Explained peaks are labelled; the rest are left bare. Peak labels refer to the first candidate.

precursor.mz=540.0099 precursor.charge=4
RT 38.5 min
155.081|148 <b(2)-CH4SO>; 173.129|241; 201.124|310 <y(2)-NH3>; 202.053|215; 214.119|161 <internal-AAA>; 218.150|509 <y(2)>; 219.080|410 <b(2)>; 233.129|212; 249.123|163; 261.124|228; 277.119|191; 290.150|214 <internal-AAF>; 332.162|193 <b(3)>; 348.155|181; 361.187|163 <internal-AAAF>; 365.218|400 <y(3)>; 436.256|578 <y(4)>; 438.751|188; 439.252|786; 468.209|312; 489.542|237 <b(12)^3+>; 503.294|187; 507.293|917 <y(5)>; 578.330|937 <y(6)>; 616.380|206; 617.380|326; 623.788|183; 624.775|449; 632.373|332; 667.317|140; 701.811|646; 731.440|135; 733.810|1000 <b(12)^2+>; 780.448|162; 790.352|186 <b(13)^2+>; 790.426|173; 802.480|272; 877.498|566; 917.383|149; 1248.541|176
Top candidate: AM[Oxidation]LW[Dioxidation]LQNHHGDDIAAAFAK
Confidence: outside chance, 35%

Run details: The origin of the sample is Cupriavidus necator H16. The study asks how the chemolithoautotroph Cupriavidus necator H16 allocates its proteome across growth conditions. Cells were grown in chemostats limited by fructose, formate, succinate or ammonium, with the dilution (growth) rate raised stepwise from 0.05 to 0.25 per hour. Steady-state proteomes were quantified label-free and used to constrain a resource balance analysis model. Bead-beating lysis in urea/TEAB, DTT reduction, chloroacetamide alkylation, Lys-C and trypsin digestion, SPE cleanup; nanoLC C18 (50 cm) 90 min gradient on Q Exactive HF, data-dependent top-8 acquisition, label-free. Conditions of this sample: strain: H16 (DSM 428); genome: GCA_000009285.2; material: whole cells; setting: chemostat steady state; medium: minimal medium, ammonium limitation (fructose carbon source); dilution rate: 0.25 per hour. Digested with trypsin. For these measurements the instrument was Q Exactive HF and fragmentation was done by HCD.